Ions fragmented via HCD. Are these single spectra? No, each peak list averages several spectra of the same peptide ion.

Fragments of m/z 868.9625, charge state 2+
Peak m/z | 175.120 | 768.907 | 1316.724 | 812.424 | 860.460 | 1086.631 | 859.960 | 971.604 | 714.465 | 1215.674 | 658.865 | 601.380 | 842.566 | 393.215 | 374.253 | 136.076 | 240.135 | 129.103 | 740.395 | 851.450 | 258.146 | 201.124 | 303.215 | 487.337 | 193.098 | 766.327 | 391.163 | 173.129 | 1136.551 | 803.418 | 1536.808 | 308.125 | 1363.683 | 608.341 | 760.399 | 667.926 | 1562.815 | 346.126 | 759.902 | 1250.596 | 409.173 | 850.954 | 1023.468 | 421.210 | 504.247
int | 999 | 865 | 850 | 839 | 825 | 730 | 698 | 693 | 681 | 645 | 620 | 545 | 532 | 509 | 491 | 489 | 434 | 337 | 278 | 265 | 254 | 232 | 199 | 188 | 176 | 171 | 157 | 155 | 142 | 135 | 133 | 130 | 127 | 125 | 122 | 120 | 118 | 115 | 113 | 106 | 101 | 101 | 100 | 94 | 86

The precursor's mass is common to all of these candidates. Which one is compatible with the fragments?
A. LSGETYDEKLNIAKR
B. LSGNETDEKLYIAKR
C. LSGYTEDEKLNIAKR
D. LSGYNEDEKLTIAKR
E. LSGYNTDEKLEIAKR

Answer: C (LSGYTEDEKLNIAKR). How many b and y ions match? 21 for A, 13 for B, 26 for C, 16 for D and 16 for E.

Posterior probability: 0.99
Fragment assignments: 136.076 imm Y, 173.129 a2, 175.120 y1, 201.124 b2, 240.135 b3-H2O, 258.146 b3, 303.215 y2, 308.125 int. SGY, 346.126 int. TED, 374.253 y3, 393.215 a4, 409.173 int. SGYT, 421.210 b4, 487.337 y4, 504.247 b5-H2O, 601.380 y5, 608.341 y10^2, 658.865 y11^2, 714.465 y6, 740.395 y12^2, 759.902 y13-H2O^2, 760.399 y13-NH3^2, 766.327 b7, 768.907 y13^2, 803.418 y14-H2O^2, 812.424 y14^2, 842.566 y7, 859.960 precursor-H2O^2, 860.460 precursor-NH3^2, 971.604 y8, 1023.468 b9, 1086.631 y9, 1136.551 b10, 1215.674 y10, 1250.596 b11, 1316.724 y11, 1363.683 b12, 1536.808 y13, 1562.815 b14